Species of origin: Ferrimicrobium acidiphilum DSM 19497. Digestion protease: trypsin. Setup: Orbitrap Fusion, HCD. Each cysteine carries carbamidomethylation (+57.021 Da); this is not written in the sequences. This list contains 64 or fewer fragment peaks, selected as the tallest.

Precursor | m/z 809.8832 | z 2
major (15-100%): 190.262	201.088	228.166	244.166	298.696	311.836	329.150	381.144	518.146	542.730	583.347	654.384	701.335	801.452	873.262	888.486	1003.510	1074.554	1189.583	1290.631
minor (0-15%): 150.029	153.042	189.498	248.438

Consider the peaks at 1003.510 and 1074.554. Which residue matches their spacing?
That is a gap of 71.044, so it matches alanine (A) (residue mass 71.037).

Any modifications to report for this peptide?
No modifications to list.

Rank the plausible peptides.
AEQTDADSFAPLEPK
Confidence in the match: almost certain

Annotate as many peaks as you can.
244.166	y2
583.347	y5
654.384	y6
801.452	y7
888.486	y8
1003.510	y9
1074.554	y10
1189.583	y11
1290.631	y12
201.088	b2
329.150	b3
701.335	y13-NH3++